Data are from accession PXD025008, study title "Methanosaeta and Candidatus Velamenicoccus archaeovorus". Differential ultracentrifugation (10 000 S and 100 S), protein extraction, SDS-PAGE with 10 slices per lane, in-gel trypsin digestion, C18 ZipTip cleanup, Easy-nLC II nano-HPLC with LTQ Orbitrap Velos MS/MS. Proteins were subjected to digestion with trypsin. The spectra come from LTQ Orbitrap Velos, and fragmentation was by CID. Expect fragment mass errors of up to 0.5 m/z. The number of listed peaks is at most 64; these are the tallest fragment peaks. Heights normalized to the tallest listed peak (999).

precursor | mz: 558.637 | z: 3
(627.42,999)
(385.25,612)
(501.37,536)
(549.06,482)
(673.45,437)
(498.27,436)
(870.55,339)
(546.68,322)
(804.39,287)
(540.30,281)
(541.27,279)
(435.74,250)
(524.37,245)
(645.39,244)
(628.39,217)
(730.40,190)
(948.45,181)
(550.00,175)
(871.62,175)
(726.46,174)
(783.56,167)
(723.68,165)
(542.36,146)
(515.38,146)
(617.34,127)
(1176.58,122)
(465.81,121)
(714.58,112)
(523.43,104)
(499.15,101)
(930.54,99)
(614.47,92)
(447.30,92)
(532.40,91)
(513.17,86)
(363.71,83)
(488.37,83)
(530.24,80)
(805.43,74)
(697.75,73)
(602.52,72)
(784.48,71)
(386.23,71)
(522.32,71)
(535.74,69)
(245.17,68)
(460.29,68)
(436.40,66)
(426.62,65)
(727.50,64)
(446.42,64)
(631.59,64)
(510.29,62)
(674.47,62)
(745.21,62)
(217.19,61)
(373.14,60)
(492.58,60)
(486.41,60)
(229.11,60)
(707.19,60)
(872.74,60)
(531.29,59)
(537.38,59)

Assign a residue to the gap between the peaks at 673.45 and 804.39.
Here the gap is 130.94, a match for methionine (M) with its residue mass of 131.04.

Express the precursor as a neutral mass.
1672.889 Da = 3 × (m/z − 1.00728).

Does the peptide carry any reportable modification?
None.

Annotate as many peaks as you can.
229.11 b2 | 363.71 y6++ | 385.25 y3 | 386.23 y3 iso1 | 435.74 y8++ | 446.42 b8++ | 447.30 b4 | 465.81 b9-H2O++ | 498.27 y4 | 499.15 y4 iso1 | 501.37 y9++ | 515.38 b10-H2O++ | 524.37 b10++ | 549.06 y10-H2O++ | 614.47 y11++ | 627.42 y5 | 628.39 y5 iso1 | 645.39 b12++ or a6 | 673.45 b6 | 674.47 b6 iso1 | 714.58 y13-H2O++ | 723.68 y13++ | 726.46 y6 | 727.50 y6 iso1 | 783.56 y7 | 784.48 y7 iso1 | 804.39 b7 | 805.43 b7 iso1 | 870.55 y8 | 871.62 y8 iso1 | 948.45 b9 | 1176.58 b11

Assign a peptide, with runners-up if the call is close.
LDSMILMSGVELPIR
Assignment confidence: 99%

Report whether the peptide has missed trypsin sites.
It has none.